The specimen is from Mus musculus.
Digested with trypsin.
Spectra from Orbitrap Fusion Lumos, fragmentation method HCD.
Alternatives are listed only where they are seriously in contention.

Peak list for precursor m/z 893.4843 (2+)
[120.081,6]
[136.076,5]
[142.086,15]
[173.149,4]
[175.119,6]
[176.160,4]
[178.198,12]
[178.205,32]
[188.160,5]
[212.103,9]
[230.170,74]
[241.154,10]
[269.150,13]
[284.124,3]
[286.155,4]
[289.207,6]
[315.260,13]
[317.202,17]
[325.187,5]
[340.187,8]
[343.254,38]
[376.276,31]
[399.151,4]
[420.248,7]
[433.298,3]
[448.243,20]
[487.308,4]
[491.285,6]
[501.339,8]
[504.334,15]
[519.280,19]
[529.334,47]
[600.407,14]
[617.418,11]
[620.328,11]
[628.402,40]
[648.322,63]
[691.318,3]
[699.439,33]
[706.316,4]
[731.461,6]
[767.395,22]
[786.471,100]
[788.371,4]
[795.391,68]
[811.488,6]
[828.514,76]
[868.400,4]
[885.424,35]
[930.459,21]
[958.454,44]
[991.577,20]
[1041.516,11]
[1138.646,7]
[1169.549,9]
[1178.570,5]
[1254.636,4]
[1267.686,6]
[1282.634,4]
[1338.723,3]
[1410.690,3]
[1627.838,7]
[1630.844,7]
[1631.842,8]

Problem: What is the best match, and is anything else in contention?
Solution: [TMT6plex]-SMAEFYPNLQK[TMT6plex]
How sure: 0.99

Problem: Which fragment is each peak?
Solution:
y5 828.514
whole tag 230.170
b5 795.391
b4 648.322
b6 958.454
y1 376.276
a5 767.395
a6 930.459
y6 991.577
b2 448.243
b3 519.280
b1 317.202
y2 504.334
y3 617.418
a4 620.328
b8 1169.549
int. PN 212.103
a2 420.248
y7 1138.646
a1 289.207
y4 731.461
a3 491.285
y5-NH3 811.488
immonium F 120.081
y8 1267.686
int. PNL 325.187
immonium Y 136.076
b9 1282.634
y2-NH3 487.308
a9 1254.636
y9 1338.723
b10 1410.690

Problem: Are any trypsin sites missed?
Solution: It has none.